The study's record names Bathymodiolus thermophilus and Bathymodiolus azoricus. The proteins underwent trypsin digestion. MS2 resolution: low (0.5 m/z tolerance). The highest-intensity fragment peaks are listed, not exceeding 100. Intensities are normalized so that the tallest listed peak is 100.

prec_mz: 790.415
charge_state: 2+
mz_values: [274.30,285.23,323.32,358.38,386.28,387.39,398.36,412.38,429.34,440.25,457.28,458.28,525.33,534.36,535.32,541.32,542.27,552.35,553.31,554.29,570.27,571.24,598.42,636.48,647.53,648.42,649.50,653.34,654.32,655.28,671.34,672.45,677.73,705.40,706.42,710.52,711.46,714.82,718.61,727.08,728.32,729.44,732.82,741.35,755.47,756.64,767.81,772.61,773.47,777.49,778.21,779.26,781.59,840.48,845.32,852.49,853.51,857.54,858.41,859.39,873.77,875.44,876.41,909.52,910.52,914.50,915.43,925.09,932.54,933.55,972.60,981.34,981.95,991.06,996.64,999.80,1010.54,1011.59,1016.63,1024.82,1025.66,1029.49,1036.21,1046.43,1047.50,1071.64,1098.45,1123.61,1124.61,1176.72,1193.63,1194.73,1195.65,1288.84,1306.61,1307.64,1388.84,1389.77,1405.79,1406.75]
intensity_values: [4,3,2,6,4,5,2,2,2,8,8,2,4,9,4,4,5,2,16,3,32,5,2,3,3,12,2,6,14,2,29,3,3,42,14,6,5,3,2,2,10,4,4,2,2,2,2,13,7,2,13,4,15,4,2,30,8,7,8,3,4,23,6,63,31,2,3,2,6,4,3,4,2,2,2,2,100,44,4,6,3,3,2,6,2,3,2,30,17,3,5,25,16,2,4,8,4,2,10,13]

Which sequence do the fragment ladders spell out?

Precursor record: m/z 790.415 | charge 2+ | neutral mass 1578.815 Da.

From the C-terminus, the y series, with water plus one proton (19.018) as its origin:
y2 274.30: +255.28 = a gap, perhaps R + V
y3 387.39: +113.09 = L/I
y4 534.36: +146.97 = F
y5 648.42: +114.06 = N
y6 705.40: +56.98 = G
y7 852.49: +147.09 = F
y8 909.52: +57.03 = G
y9 1010.54: +101.02 = T
y10 1123.61: +113.07 = L/I
y11 1194.73: +71.12 = A
Delta mass, final y ion to intact peptide (MH+): 385.09 = a gap (residues unknown)

b series, read from the N-terminus, beginning at a proton (1.007):
b(n) 386.28: +385.27 = a gap (residues unknown)
b(n) 457.28: +71.00 = A
b(n) 570.27: +112.99 = L/I
b(n) 671.34: +101.07 = T
b(n) 728.32: +56.98 = G
b(n) 875.44: +147.12 = F
b(n) 932.54: +57.10 = G
b(n) 1046.43: +113.89 = N
b(n) 1193.63: +147.20 = F
b(n) 1306.61: +112.98 = L/I
b(n) 1405.79: +99.18 = V
Whole peptide (MH+, less water) minus the last b ion: 156.02 = R

That gives [385.27 Da]ALTGFGNFLVR; these steps do not settle the rest. Leu and Ile weigh the same, so both are written L.

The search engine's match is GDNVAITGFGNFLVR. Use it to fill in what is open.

Gap 385.27 -> GDNV (385.160)
Its calculated mass is 1578.815 Da, and the precursor gives 1578.815.

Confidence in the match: very strong
Peak annotations: 274.30 = y2, 386.28 = b4, 387.39 = y3, 440.25 = b5-NH3, 457.28 = b5, 458.28 = b5 iso1, 534.36 = y4, 535.32 = y4 iso1, 542.27 = a6, 552.35 = b6-H2O, 553.31 = b6-NH3, 554.29 = b6-NH3 iso1, 570.27 = b6, 571.24 = b6 iso1, 648.42 = y5, 649.50 = y5 iso1, 653.34 = b7-H2O, 654.32 = b7-NH3, 655.28 = b7-NH3 iso1, 671.34 = b7, 672.45 = b7 iso1, 705.40 = y6, 706.42 = y6 iso1, 728.32 = b8, 729.44 = b8 iso1, 781.59 = parent-H2O²⁺, 852.49 = y7, 853.51 = y7 iso1, 858.41 = b9-NH3, 859.39 = b9-NH3 iso1, 875.44 = b9, 876.41 = b9 iso1, 909.52 = y8, 910.52 = y8 iso1, 914.50 = b10-H2O, 915.43 = b10-NH3, 932.54 = b10, 933.55 = b10 iso1, 1010.54 = y9, 1011.59 = y9 iso1, 1029.49 = b11-NH3, 1046.43 = b11, 1047.50 = b11 iso1, 1123.61 = y10, 1124.61 = y10 iso1, 1193.63 = b12, 1194.73 = y11, 1195.65 = y11 iso1, 1306.61 = b13, 1405.79 = b14